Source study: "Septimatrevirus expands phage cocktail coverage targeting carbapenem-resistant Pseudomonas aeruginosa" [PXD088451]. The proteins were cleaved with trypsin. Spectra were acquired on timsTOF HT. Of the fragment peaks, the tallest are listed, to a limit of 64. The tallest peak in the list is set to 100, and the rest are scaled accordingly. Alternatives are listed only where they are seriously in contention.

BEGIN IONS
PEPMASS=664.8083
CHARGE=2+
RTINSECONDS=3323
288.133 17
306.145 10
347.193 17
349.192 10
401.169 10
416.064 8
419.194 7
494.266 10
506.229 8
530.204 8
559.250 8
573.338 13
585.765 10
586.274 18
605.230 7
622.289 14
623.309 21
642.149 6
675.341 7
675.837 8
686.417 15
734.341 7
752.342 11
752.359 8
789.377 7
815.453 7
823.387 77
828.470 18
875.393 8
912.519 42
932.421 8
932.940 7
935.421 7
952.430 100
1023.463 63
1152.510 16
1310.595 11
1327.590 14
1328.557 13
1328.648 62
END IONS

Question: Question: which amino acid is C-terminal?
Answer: It is lysine (K).

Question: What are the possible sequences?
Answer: ASFAEAEEFAEK (very strong)

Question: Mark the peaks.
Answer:
* 347.193 = y3 +AEK
* 494.266 = y4 +F
* 623.309 = y5 +E
* 752.342 = y6 +E
* 823.387 = y7 +A
* 952.430 = y8 +E
* 1023.463 = y9 +A
* 585.765 = y10++ +F
* 306.145 = b3 +ASF
* 506.229 = b5 +AE
* 734.341 = y6-H2O
* 1152.510 = y10-H2O
* 288.133 = b3-H2O
* 559.250 = b6-H2O
* 401.169 = int. AEAE
* 419.194 = int. FAEA

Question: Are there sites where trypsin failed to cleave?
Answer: Count: 0.

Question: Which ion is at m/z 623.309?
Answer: The ion y5 accounts for m/z 623.309: the last 5 residues (EFAEK), charge 1+.